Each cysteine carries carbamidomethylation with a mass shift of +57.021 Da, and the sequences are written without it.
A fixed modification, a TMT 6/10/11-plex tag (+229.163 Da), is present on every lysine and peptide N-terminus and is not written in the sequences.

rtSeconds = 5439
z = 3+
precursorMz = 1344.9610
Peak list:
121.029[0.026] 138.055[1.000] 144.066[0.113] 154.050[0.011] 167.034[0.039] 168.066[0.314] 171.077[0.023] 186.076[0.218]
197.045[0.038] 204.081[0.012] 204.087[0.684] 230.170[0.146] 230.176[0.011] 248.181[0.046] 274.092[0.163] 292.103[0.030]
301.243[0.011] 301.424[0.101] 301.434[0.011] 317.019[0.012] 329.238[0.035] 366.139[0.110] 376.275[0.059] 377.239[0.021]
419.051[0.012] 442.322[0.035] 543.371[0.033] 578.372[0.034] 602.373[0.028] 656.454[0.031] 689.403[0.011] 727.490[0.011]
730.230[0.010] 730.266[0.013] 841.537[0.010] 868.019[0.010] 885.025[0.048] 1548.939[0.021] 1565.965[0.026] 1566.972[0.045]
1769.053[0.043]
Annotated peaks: 376.275 y1 +K, 578.372 y3 +TT, 329.238 b1 +V, 442.322 b2 +L, 543.371 b3 +T, 656.454 b4 +L, 727.490 b5 +A, 841.537 b6 +N, 301.243 a1, 138.055 oxonium HexNAc fragment, 144.066 oxonium HexNAc fragment, 168.066 oxonium HexNAc-2H2O, 186.076 oxonium HexNAc-H2O, 204.087 oxonium HexNAc, 366.139 oxonium HexHexNAc, 885.025 Y1(2+), 1565.965 Y0, 1769.053 Y1, 230.170 whole tag, 1566.972 Y0+i
Best candidate: VLTLANFTTK carrying about 2467 Da of N-glycan of unsettled composition, fairly confident, 90%
Measured neutral mass: 4031.861 Da

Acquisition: Organism of origin: Mus musculus. Hippocampus extracted with RIPA; insoluble pellet in 8 M urea/2% SDS, in-gel digestion, TMT labeling, basic pH RP-HPLC into 80 fractions, 2.5 h C18 nanoLC gradient, Q Exactive HF data-dependent MS/MS. The enzyme used for digestion was trypsin. The fragmentation method was HCD, and the measurements were made on Q Exactive HF.